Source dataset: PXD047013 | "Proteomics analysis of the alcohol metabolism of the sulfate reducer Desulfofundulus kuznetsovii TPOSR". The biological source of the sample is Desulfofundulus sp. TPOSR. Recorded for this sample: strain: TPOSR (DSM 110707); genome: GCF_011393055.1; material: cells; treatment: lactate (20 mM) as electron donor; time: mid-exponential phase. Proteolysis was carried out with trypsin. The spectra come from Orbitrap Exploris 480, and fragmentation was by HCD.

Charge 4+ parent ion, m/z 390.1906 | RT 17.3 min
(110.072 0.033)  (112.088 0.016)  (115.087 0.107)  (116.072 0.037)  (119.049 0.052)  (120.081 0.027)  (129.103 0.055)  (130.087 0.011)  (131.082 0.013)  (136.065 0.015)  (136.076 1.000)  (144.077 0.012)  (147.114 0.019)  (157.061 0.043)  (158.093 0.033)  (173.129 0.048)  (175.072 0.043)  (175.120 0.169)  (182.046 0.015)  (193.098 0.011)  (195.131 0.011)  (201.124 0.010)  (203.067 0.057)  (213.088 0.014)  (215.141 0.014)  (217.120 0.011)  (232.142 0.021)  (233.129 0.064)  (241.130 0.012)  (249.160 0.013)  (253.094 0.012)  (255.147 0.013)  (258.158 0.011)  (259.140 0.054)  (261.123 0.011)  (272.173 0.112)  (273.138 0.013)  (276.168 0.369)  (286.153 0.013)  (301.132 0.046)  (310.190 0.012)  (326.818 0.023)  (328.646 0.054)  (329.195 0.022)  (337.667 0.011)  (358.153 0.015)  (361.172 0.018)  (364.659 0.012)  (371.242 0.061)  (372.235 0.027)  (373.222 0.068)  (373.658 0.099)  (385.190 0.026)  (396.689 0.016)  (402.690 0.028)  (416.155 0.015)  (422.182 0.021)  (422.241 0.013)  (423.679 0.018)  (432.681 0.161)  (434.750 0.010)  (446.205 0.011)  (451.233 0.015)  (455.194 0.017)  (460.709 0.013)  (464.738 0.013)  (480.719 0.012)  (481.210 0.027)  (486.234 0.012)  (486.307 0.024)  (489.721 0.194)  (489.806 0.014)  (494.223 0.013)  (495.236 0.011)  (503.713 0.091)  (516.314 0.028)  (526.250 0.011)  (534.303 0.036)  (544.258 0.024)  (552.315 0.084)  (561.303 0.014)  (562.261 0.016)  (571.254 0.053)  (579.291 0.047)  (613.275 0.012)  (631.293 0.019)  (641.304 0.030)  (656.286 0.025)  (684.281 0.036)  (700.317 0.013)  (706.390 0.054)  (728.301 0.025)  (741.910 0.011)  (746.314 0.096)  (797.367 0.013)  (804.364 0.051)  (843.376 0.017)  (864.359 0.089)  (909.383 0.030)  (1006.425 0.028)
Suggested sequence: SDKYHDPYYLTR - almost certain, 99%
Error: +4.7 ppm
Explained intensity: 55%
Backbone bonds with an ion: 9 of 11
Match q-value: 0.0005
From protein: 4Fe-4S dicluster domain-containing protein (SAMN02745219_00970, A0A1M6DMA9)
Explained peaks: 110.072 = immonium H; 112.088 = immonium R-NH3; 136.076 = immonium Y; 158.093 = y1-NH3; 175.072 = a2; 175.120 = y1; 195.131 = y3++; 203.067 = b2; 213.088 = int(DP); 215.141 = int(LT); 233.129 = int(PY-CO); 253.094 = int(HD); 258.158 = y2-H2O; 259.140 = y2-NH3; 261.123 = int(PY); 273.138 = int(YH-CO); 276.168 = y2; 301.132 = int(YH); 364.659 = b6-H2O++; 371.242 = y3-H2O; 373.658 = b6++; 416.155 = int(YHD); 422.182 = b7++; 494.223 = b4; 503.713 = b8++; 534.303 = y4-H2O; 552.315 = y4; 613.275 = b5-H2O; 631.293 = b5; 728.301 = b6-H2O; 746.314 = b6; 843.376 = b7; 1006.425 = b8